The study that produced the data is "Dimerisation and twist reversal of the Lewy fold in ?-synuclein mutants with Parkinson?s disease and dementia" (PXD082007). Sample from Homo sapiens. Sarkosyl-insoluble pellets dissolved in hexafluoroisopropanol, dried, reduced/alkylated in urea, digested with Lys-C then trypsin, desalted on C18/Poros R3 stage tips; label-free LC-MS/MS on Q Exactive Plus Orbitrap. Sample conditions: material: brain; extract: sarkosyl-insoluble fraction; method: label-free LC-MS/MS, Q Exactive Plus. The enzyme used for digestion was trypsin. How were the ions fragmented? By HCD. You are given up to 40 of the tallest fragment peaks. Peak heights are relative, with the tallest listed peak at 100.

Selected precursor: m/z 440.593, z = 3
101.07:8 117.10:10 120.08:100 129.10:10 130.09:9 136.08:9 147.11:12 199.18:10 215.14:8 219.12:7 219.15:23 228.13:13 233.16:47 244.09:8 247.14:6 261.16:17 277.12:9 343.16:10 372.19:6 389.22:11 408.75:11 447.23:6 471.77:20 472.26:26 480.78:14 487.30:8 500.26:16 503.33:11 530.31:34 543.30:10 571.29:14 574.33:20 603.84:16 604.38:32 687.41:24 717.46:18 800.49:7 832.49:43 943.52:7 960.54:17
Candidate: LFVQDLTTRVK, near certain, 99%
Elemental formula: C60H102N16O17 | Calculated mass: 1318.7609 Da | Intensity explained: 74% | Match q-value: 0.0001 | From protein: Kinesin heavy chain isoform 5C (KIF5C, O60282) | Protein positions: 804-814 | Species: Homo sapiens | Neutral mass: 1318.757 Da
Annotated peaks: imm(Q) 101.07, imm(F) 120.08, y1-H2O 129.10, y1-NH3 130.09, y1 147.11, int LT 215.14, int FV-CO 219.15, int VQ 228.13, a2 233.16, int QD 244.09, int FV 247.14, b2 261.16, int VQD 343.16, y8-H2O++ 471.77, y8-NH3++ 472.26, y8++ 480.78, y4 503.33, y9++ 530.31, y10++ 603.84, y5 604.38, y6 717.46, y7 832.49, y8-NH3 943.52, y8 960.54